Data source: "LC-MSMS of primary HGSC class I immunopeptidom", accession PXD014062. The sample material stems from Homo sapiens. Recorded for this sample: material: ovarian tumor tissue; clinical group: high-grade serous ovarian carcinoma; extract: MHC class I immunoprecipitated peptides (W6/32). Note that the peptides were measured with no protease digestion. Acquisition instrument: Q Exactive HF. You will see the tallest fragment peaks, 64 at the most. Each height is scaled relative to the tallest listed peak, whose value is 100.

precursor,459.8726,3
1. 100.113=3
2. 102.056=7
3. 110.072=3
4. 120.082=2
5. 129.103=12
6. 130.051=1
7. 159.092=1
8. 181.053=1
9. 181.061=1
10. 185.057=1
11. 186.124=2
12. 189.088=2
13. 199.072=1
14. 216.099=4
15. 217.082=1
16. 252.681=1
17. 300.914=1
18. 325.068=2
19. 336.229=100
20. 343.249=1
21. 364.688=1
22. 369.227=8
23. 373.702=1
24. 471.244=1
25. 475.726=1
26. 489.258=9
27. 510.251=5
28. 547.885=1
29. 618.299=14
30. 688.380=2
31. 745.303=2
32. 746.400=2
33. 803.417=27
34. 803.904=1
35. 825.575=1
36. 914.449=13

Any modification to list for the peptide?
None to report.

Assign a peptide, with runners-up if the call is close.
NEDSEGKEQRW (high)

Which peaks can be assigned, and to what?
y6+ at 803.42 | y4+ at 618.30 | y7-H2O+ at 914.45 | y3+ at 489.26 | immonium E at 102.06 | y8++ at 510.25 | a2+ at 216.10 | y5+ at 746.40 | y3-H2O+ at 471.24 | immonium W at 159.09 | y5++ at 373.70